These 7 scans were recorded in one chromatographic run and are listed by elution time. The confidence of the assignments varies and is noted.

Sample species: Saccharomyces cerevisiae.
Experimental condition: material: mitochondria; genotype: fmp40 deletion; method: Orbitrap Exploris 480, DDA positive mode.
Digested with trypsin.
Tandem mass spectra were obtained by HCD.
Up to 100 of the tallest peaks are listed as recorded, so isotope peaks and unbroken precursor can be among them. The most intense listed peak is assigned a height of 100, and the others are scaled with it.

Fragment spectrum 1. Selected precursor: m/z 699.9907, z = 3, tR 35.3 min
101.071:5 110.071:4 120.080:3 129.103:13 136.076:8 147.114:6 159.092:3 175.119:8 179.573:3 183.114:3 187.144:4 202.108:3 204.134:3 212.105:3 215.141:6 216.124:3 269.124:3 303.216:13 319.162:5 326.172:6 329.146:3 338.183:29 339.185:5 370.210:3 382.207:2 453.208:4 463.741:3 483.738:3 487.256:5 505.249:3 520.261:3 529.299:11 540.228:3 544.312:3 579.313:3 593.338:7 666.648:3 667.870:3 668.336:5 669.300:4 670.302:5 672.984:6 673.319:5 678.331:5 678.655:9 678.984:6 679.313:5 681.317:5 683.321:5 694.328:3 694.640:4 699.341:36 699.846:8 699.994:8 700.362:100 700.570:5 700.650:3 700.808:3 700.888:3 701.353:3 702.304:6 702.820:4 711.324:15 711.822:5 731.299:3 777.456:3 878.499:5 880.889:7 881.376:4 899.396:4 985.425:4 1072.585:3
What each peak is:
y1	175.119
y2	338.183
y3	453.208
y5	731.299
y11++	711.324
y16++	985.425
b15++	880.889
y11-H2O++	702.304
b4-CH4SO	370.210
parent-CH4SO+++	678.655
int. DPI	326.172
immonium Y	136.076
y2 iso1	339.185
parent-CH4SO+++ iso1	678.984
parent-CH4SO+++ iso2	679.313
y11++ iso1	711.822
Candidate: KGTM[+15.9949]KDPIIIESYDDYR and a calcium ion in place of two protons (+37.947 Da), position not fixed by the fragments
P(correct): 40%
Competing matches: none

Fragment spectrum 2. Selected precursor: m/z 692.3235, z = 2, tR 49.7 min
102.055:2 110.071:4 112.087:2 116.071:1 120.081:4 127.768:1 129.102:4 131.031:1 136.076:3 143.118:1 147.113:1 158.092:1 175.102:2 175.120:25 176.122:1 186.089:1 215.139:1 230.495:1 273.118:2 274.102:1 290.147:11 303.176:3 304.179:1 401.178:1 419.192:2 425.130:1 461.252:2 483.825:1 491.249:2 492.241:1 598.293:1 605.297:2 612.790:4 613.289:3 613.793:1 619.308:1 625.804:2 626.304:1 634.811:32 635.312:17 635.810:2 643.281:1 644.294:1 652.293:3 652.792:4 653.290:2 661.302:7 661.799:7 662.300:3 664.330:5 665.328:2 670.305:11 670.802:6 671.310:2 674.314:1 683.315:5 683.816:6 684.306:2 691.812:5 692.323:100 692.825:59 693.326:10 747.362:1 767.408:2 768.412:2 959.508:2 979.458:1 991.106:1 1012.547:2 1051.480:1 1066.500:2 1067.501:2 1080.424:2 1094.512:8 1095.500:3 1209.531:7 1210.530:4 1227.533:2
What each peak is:
y1	175.120
y2	290.147
y3	419.192
y5	619.308
y6	747.362
y11++	634.811
b3	274.102
b4	425.130
b10	1094.512
b11	1209.531
y1-NH3	158.092
y2-NH3	273.118
y3-H2O	401.178
y11-H2O++	625.804
parent-H2O++	683.315
parent-NH3++	683.816
parent++	692.323
immonium E	102.055
immonium R-NH3	112.087
y1 iso1	176.122
y11-H2O++ iso1	626.304
y11++ iso1	635.312
y11++ iso2	635.810
parent++ iso1	692.825
parent++ iso2	693.326
b11 iso1	1210.530
Candidate: DGTEVLQSIEDR with a sodium ion in place of a proton (+21.982 Da); the site is not settled
P(correct): 90%
Competing matches: none

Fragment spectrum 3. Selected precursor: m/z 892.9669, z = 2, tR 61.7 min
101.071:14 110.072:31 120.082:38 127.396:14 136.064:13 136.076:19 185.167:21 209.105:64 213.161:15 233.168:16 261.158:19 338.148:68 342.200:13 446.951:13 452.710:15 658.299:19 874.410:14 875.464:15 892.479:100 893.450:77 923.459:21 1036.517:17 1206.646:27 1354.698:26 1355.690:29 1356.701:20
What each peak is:
y2	261.158
y8	923.459
y11	1206.646
b2	209.105
b3	338.148
immonium Q	101.071
immonium H	110.072
immonium F	120.082
Candidate: AHEIQGIIALEN[+0.9840]SFNK
P(correct): 70%
Competing matches: AHEIQGIIALENSFN[+0.9840]K (prob. 10%)
The doubt is over which residue is modified.

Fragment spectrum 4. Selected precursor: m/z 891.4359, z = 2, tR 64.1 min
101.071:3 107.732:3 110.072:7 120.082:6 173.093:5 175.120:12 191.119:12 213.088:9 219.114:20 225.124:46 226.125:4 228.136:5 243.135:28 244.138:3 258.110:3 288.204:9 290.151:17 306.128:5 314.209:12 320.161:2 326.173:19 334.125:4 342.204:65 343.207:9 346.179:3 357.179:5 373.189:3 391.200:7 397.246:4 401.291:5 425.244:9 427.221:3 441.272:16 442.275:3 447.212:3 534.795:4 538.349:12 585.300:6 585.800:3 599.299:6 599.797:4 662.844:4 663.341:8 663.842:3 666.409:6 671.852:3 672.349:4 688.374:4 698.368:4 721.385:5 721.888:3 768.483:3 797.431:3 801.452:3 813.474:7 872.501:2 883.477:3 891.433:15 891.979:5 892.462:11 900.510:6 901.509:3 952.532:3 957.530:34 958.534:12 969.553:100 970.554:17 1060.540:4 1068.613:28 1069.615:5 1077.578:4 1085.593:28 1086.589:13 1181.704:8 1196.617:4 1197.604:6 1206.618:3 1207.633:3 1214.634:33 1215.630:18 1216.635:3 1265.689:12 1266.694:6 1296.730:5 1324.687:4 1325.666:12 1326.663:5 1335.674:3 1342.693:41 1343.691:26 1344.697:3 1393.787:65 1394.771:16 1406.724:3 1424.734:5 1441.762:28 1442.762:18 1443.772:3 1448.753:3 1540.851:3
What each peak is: none made
Candidate: no reliable match

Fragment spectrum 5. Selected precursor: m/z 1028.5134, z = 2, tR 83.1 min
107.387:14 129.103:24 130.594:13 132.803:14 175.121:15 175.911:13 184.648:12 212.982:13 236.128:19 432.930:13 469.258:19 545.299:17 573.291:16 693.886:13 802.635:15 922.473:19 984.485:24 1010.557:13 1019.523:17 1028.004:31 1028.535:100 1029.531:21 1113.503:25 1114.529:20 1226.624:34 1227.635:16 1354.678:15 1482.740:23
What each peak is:
y1	175.121
y3	469.258
y8	984.485
y10	1226.624
y11	1354.678
y12	1482.740
b5	573.291
a5	545.299
y10 iso1	1227.635
Candidate: LSDKEQQLEAELSDFFR via the M+1 peak
P(correct): 90%
Competing matches: none

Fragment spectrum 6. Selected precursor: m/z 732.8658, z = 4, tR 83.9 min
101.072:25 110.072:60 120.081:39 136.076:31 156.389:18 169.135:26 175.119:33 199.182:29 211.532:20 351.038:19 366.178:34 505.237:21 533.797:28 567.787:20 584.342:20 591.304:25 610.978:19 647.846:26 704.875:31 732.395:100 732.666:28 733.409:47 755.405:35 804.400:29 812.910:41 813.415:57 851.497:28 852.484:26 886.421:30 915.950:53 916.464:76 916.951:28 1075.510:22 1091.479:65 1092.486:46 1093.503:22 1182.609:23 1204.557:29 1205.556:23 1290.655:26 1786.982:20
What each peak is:
y1	175.119
y7	851.497
y10++	533.797
y11++	591.304
y12++	647.846
y13++	704.875
y14++	755.405
y15++	812.910
b8	1091.479
b9	1204.557
y15-NH3++	804.400
immonium H	110.072
immonium F	120.081
y15++ iso1	813.415
b8 iso1	1092.486
b9 iso1	1205.556
Candidate: EWFRDVEELVDTNLDSGAHINVVNR via the M+1 peak
P(correct): 90%
Competing matches: none

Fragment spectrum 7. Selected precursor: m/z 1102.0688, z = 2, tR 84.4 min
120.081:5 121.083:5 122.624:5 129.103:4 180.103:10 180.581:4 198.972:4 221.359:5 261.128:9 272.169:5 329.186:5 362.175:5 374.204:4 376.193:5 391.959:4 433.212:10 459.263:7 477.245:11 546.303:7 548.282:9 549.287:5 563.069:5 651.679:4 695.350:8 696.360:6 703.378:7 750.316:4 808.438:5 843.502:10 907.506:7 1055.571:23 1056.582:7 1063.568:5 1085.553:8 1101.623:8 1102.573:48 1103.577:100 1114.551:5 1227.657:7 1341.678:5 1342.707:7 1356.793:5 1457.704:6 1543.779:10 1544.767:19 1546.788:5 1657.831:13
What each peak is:
y3	376.193
y4	477.245
y5	548.282
y6	695.350
y7	808.438
y8	907.506
y12	1341.678
b2	261.128
b3	362.175
b4	433.212
b5	546.303
immonium F	120.081
y5 iso1	549.287
Candidate: LM[+15.9949]TALLSDDYGVVLFATSNR via the M+1 peak
P(correct): 99%
Competing matches: none